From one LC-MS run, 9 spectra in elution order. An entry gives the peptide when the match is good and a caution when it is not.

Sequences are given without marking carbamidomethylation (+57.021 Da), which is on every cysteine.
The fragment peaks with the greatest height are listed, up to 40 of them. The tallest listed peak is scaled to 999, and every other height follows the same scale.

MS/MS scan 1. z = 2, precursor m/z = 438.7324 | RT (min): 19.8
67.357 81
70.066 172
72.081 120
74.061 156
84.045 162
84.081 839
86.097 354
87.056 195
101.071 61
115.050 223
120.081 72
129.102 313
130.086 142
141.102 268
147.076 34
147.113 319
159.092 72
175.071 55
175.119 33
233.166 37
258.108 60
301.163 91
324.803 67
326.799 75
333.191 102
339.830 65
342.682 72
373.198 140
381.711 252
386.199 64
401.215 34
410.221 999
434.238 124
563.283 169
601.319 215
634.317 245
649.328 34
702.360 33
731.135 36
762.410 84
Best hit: unassigned

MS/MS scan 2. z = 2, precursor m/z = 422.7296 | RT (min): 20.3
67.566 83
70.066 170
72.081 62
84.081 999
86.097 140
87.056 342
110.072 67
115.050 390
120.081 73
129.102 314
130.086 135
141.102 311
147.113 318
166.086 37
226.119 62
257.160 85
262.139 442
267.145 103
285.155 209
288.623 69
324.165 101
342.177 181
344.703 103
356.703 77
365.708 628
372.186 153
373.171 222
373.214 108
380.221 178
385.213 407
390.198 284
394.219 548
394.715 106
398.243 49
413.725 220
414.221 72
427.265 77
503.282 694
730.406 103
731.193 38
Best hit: unknown

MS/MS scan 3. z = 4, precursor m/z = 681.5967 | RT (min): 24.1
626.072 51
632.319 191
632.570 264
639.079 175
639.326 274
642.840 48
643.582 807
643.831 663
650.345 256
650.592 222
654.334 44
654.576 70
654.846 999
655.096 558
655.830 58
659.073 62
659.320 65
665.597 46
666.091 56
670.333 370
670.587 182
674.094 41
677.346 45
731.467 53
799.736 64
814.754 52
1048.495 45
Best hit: none found

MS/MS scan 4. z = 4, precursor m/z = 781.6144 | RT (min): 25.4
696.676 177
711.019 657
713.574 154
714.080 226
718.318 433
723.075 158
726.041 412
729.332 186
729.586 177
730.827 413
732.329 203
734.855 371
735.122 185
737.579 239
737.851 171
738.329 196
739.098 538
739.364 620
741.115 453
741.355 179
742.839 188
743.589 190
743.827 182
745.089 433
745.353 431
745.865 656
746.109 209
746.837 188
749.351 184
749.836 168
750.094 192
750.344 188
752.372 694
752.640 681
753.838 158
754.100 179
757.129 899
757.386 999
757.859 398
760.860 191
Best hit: not identified

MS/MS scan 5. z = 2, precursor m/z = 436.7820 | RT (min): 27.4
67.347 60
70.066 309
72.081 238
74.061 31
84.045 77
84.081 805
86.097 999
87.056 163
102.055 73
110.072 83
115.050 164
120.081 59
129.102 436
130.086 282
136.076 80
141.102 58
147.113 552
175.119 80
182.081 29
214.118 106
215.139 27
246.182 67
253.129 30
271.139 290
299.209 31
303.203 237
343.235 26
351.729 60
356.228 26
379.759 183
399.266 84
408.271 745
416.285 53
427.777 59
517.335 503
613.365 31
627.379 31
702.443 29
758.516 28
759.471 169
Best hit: LK[+114.0429]TIGVK - near certain
PTMs: a diglycine remnant of ubiquitin on K2
Organism: Mus musculus
What each peak is: 72.081 [imm. V], 74.061 [imm. T], 84.081 [imm. K-NH3], 86.097 [imm. L/I], 129.102 [y1-H2O], 130.086 [y1-NH3], 147.113 [y1], 215.139 [int TI], 246.182 [y2], 303.203 [y3], 356.228 [b2], 416.285 [y4], 427.777 [precursor-H2O 2+], 517.335 [y5], 627.379 [b5], 759.471 [y6]

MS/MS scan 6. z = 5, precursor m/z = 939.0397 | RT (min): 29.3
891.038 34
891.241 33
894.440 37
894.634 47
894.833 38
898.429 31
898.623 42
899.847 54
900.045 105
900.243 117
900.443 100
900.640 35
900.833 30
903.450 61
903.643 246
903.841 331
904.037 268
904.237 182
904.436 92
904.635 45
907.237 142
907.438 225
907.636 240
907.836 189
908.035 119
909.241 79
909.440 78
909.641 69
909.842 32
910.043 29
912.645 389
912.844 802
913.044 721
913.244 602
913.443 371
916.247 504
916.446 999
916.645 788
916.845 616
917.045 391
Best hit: no confident match

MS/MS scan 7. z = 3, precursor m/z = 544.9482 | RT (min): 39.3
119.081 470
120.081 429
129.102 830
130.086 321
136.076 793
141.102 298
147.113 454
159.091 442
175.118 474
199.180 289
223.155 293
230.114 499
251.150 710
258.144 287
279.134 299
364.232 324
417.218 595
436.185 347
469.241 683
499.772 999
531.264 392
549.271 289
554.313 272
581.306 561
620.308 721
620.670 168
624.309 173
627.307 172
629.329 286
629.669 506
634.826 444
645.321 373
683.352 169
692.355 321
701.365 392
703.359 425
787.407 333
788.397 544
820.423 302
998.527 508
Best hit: TQEIYPIK[+114.0429]EANGR - likely
What each peak is: 136.076 [imm. Y], 175.118 [y1], 230.114 [b2], 417.218 [y4], 499.772 [y8 2+], 581.306 [y9 2+], 629.329 [y10-NH3 2+], 692.355 [b11-H2O 2+], 701.365 [b11 2+], 788.397 [y6], 998.527 [y8]

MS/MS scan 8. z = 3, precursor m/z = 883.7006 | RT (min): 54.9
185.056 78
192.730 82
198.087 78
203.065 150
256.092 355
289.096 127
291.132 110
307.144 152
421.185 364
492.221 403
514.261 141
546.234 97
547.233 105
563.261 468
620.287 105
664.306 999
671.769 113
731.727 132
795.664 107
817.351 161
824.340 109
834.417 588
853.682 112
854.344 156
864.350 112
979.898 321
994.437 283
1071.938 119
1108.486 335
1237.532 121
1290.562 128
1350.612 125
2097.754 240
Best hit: no peptide assigned

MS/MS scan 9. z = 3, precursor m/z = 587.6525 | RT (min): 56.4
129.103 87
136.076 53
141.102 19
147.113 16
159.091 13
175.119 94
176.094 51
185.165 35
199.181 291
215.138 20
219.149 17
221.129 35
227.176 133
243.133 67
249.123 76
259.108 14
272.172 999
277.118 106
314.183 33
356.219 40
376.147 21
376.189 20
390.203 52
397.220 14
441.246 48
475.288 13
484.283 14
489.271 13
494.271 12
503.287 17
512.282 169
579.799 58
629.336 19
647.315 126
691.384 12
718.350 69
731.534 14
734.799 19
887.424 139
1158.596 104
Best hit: no reliable match

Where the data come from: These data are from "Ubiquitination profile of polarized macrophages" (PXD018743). organism=Mus musculus. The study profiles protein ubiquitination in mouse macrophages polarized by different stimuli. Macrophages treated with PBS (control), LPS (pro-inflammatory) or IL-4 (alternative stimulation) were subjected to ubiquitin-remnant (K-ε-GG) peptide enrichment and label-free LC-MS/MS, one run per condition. Sample details: material: macrophages; treatment: lipopolysaccharide; extract: K-ε-GG ubiquitin remnant peptide enrichment. Enzymatic digestion was performed using trypsin. Spectra were recorded on Q Exactive using HCD fragmentation.